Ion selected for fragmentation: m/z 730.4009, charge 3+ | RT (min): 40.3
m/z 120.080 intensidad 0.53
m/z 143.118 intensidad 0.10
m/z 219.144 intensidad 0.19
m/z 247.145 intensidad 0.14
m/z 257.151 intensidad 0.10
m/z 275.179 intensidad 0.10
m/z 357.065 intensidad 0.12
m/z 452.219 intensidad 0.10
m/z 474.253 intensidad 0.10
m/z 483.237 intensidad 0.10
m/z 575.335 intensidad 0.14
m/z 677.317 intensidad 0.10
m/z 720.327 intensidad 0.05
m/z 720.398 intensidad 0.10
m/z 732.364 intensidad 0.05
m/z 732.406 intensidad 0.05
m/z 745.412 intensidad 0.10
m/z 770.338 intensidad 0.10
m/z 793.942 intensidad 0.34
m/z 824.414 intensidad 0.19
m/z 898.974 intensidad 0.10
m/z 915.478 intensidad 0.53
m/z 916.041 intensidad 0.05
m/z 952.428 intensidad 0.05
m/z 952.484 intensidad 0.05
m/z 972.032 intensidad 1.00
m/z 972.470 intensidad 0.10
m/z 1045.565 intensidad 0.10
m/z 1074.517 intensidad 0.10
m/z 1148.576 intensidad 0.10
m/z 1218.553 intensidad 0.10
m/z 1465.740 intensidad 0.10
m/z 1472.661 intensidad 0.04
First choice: VFLNEFEPLREDLLDVIK - 0.90
Mods: none | Precursor mass error: +1.3 ppm | Explained intensity: 54% | Bond coverage: 5 of 17 | Measured neutral mass: 2188.181 Da
Peaks accounted for:
y(16)^2: 972.032
y(15)^2: 915.478
imm F: 120.080
y(13)^2: 793.942
b(2): 247.145
y(12)^2: 720.398
y(17)^2: 1045.565
b(6)-H2O: 732.364

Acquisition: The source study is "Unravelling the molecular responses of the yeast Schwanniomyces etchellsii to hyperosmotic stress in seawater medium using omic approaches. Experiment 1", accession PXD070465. Experimental condition: organism: Schwanniomyces etchellsii; strain: CECT 11406; material: yeast cells. For digestion, trypsin was used. These spectra were measured on TripleTOF 6600+.